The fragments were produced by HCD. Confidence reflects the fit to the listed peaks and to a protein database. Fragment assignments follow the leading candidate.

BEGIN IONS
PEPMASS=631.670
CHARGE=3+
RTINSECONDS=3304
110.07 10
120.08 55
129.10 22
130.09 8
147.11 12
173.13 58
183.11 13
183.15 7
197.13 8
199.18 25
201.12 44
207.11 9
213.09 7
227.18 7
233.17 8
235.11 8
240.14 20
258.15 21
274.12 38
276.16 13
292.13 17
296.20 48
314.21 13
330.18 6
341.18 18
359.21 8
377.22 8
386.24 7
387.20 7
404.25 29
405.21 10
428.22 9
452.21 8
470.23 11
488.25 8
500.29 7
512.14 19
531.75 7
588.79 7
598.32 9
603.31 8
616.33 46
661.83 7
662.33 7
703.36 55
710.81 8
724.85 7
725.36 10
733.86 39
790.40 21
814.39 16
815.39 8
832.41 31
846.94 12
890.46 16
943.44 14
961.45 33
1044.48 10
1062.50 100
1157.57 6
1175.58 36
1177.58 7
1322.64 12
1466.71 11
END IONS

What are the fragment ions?
mz,ion
147.11,y1+ +K
276.16,y2+ +E
404.25,y3+ +K
616.33,y5+ +PD
703.36,y6+ +S
832.41,y7+ +E
961.45,y8+ +E
1062.50,y9+ +T
531.75,y9++
1175.58,y10+ +L
1322.64,y11+ +F
661.83,y11++
1466.71,y13+ +GS
733.86,y13++
790.40,y14++ +L
846.94,y15++ +L
890.46,y16++ +S
201.12,b2+ +IS
314.21,b3+ +L
129.10,y1-H2O+
130.09,y1-NH3+
258.15,y2-H2O+
386.24,y3-H2O+
598.32,y5-H2O+
814.39,y7-H2O+
815.39,y7-NH3+
943.44,y8-H2O+
1044.48,y9-H2O+
1157.57,y10-H2O+
724.85,y13-H2O++
183.11,b2-H2O+
296.20,b3-H2O+
173.13,a2+
199.18,int(LL-CO)
207.11,int(SF-CO)
213.09,int(PD)
227.18,int(LL)
235.11,int(SF)
274.12,int(GSF-H2O)
292.13,int(GSF)
341.18,int(PDK)
405.21,int(LGSF)
428.22,int(SPDK)
470.23,int(PDKE)
120.08,immonium F
725.36,y13-H2O++ isotope

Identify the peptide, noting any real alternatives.
ISLLGSFLTEESPDKEK
Conf.: almost certain

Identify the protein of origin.
Rho guanine nucleotide exchange factor 35 (ARHGEF35, A5YM69), residues 463 to 479.

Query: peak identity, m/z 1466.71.
That's y13+ at m/z 1466.71, in other words the last 13 residues (GSFLTEESPDKEK), charge 1+.

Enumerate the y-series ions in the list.
y1, y2, y3, y5, y6, y7, y8, y9, y10, y11, y13, y14, y15 and y16.